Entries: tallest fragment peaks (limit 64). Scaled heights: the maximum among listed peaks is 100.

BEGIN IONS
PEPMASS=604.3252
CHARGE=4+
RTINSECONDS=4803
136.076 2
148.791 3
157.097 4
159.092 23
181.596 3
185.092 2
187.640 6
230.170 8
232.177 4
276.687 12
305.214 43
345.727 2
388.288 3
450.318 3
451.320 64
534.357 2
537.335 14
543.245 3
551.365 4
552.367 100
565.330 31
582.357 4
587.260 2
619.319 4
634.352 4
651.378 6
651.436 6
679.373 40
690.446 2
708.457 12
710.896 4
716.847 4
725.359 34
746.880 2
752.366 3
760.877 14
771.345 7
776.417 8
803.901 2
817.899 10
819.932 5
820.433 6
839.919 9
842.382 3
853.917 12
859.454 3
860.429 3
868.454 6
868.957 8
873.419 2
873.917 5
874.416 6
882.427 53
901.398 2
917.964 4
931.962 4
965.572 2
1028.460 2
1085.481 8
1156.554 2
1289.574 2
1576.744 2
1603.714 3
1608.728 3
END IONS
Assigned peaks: 451.320 = y1, 552.367 = y2, 276.687 = y2^2+, 651.436 = y3, 708.457 = y4, 965.572 = y6, 710.896 = y10^2+, 819.932 = y12^2+, 868.454 = y13^2+, 565.330 = b2, 679.373 = b3, 619.319 = b8^2+, 725.359 = b10^2+, 760.877 = b11^2+, 853.917 = b12^2+, 882.427 = b13^2+, 931.962 = b14^2+, 534.357 = y2-18, 690.446 = y4-18, 345.727 = y4-18^2+, 859.454 = y13-18^2+, 716.847 = b10-17^2+, 752.366 = b11-17^2+, 873.419 = b13-18^2+, 873.917 = b13-17^2+, 537.335 = a2, 651.378 = a3, 157.097 = internal-GV, 185.092 = internal-PS, 136.076 = imm. Y, 159.092 = imm. W, 305.214 = cleaved tag, 820.433 = y12^2+ 13C, 868.957 = y13^2+ 13C, 874.416 = b13-17^2+ 13C
Proposed peptide: (tmtpro)-PYNPSMSRPDAWGVTK(tmtpro)
Conf.: very high
Modifications: a TMTpro tag on the N-terminus and a TMTpro tag on K16
Share of listed intensity explained: 82%
Cleavages seen: 11 of 15
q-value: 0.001
Taxon: Mus musculus
Observed mass: 2413.272 Da

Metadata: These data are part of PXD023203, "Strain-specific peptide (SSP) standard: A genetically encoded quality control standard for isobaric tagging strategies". The biological source of the sample is Mus musculus. Recorded for this sample: material: liver; mixed channels: liver from 8 mouse strains (129S1/SvImJ, A/J, C57BL/6J, CAST/EiJ, NOD/ShiLtJ, NZO/HlLtJ, PWK/PhJ, WSB/EiJ). Enzyme used for proteolysis: trypsin. The instrument was Orbitrap Eclipse, and the fragmentation method was HCD.